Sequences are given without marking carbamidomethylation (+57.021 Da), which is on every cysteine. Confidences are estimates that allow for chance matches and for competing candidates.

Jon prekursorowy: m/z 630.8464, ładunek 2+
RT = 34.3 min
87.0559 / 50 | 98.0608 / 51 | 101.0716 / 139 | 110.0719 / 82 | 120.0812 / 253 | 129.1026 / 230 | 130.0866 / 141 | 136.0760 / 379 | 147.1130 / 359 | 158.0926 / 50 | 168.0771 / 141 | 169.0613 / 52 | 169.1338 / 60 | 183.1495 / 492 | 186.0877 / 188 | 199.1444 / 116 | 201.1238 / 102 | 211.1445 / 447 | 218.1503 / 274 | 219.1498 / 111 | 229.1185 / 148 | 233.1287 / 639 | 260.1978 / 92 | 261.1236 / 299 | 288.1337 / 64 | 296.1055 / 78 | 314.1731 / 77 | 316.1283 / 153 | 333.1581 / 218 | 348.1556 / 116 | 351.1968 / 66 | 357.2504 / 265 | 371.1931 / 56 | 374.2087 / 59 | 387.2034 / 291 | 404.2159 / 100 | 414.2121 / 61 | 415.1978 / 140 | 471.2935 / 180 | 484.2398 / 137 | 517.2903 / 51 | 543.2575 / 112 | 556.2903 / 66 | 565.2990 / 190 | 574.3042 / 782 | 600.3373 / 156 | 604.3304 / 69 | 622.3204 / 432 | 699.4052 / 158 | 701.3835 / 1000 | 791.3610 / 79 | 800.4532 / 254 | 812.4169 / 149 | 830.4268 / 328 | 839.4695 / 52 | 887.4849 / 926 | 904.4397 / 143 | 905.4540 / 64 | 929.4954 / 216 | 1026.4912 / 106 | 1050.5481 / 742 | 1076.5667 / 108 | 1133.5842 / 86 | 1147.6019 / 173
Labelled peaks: 147.1130 (y1); 260.1978 (y2); 357.2504 (y3); 471.2935 (y4); 600.3373 (y5); 699.4052 (y6); 800.4532 (y7); 887.4849 (y8); 1050.5481 (y9); 1147.6019 (y10); 574.3042 (y10 2+); 211.1445 (b2); 374.2087 (b3); 904.4397 (b8); 129.1026 (y1-H2O); 130.0866 (y1-NH3); 565.2990 (y10-H2O 2+); 183.1495 (a2); 201.1238 (int TV); 229.1185 (int VE); 233.1287 (int PY-CO); 261.1236 (int PY); 348.1556 (int PYS); 87.0559 (immonium N); 136.0760 (immonium Y); 905.4540 (b8 isotope)
Rank 1: LPYSTVENPIK, 0.99
Mods: none
Calculated mass: 1259.6762 Da
Precursor mass error: +1.7 ppm
Matched intensity: 57%
Cleavages seen: 10 of 10
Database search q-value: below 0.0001
Neutral mass: 1259.678 Da
Residues whose order the peaks leave open: none
Another precursor seems to contribute: QGFVEPSLADAK, 2+, precursor 631.32. Ions: 186.0877 (b2); 218.1503 (y2); 333.1581 (b3); 404.2159 (y4); 604.3304 (y6); 701.3835 (y7); 830.4268 (y8); 929.4954 (y9); 1076.5667 (y10); 1133.5842 (y11)

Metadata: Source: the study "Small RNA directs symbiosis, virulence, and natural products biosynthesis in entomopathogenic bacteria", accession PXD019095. In terms of species, the sample is from Photorhabdus laumondii. Protease used: trypsin. Instrument | Q Exactive.